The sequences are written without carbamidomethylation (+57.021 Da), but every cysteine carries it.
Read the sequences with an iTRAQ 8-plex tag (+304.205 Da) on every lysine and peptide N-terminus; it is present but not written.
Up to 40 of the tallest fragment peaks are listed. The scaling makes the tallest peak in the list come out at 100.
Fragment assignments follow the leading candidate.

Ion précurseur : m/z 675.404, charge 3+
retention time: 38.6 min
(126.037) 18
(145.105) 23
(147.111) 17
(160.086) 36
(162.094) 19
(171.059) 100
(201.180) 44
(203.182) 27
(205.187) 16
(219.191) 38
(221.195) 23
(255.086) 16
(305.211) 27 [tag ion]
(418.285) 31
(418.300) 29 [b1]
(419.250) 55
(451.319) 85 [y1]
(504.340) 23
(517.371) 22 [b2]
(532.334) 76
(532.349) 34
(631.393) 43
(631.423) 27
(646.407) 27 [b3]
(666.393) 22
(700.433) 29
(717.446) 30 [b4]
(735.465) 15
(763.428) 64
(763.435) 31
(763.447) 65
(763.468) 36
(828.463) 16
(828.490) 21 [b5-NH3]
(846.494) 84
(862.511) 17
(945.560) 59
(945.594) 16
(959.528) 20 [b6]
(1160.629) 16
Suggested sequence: LVEAQNIAPSFVK - 98%
PTMs: only the fixed ones
Calculated monoisotopic mass: 2023.1927 Da
Bonds covered: 6 of 12
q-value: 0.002
Protein: ATP-dependent zinc metalloprotease YME1L1 (Yme1l1, O88967)
Protein positions: 167-179
Species: Mus musculus
Neutral mass: 2023.190 Da
Residues whose order the peaks leave open: Q5-N6, I7-V12

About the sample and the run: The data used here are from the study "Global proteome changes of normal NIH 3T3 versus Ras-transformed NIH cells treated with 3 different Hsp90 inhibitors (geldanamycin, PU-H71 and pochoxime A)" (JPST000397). Organism of origin: Mus musculus. Sample conditions: material: cultured fibroblast cells; time: 24 h treatment; medium: DMEM with 10% fetal bovine serum; mixed in run: normal NIH-3T3 and Ras-transformed NIH-3T3 cells treated with vehicle (DMSO), geldanamycin, PU-H71 or pochoxime A. Protein cleavage by trypsin. MS instrument: TripleTOF 5600.